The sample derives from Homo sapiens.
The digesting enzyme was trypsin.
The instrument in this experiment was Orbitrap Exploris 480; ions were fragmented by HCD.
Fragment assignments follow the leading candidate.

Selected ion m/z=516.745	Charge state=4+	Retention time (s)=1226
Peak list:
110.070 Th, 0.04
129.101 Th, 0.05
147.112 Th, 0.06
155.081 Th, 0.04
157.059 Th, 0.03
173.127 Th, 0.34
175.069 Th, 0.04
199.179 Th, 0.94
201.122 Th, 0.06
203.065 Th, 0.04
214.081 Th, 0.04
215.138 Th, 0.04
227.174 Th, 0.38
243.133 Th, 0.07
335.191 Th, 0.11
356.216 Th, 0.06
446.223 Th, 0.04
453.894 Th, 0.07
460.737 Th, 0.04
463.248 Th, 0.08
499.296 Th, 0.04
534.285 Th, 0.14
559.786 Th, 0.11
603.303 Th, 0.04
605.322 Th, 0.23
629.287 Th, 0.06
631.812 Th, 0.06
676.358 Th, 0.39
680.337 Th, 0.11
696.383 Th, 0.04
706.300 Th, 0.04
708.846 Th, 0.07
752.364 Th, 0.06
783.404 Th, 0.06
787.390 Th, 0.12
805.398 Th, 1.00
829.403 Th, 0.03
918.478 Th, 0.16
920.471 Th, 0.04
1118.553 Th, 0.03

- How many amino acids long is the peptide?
  Number of residues: 21.

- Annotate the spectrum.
  110.070: imm H | 173.127: a2 | 201.122: b2 | 453.894: y13 3+ | 460.737: y8 2+ | 559.786: y10 2+ | 603.303: y11 2+ | 631.812: y12 2+ | 680.337: y13 2+ | 696.383: y6 | 708.846: y14 2+ | 752.364: y15 2+ | 783.404: y7 | 920.471: y8 | 1118.553: y10

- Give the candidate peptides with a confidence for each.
  SLSSGESGPGSPTHSHSLSPR (99%)
Further peaks fit a co-eluting peptide: LLEAAAQSTK (2+), giving 147.112: y1 | 227.174: b2 | 335.191: y3 | 356.216: b3 | 463.248: y4 | 534.285: y5 | 605.322: y6 | 676.358: y7 | 805.398: y8 | 918.478: y9